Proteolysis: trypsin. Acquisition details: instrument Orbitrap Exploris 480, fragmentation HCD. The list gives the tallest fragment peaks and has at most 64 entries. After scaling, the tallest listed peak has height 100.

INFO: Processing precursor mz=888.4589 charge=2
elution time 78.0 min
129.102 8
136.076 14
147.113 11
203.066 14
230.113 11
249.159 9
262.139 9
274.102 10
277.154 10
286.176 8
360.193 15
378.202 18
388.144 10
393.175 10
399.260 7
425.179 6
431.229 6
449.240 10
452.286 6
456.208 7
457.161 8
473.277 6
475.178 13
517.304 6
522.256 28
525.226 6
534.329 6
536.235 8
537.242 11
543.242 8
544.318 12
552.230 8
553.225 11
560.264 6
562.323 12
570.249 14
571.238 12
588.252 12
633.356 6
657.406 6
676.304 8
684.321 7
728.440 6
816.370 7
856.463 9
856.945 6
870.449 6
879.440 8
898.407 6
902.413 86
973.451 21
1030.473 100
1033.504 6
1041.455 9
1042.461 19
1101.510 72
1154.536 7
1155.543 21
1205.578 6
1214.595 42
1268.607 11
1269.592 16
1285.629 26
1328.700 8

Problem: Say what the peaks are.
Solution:
1030.473: y10
902.413: y8
1101.510: y11
1214.595: y12
1285.629: y13
973.451: y9
378.202: b3
360.193: b3-H2O
136.076: immonium Y
544.318: b5-H2O
562.323: b5
1268.607: y13-NH3
277.154: b2
449.240: internal YTLA
249.159: a2
286.176: internal TLA
399.260: internal TLAL
534.329: a5
728.440: b7-H2O
473.277: b4-H2O

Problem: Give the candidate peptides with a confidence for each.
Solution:
1) LYTLALAGAPEQGAMNR, almost certain

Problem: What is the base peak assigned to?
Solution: m/z 1030.473 = y10; the last 10 residues (GAPEQGAMNR), charge 1+.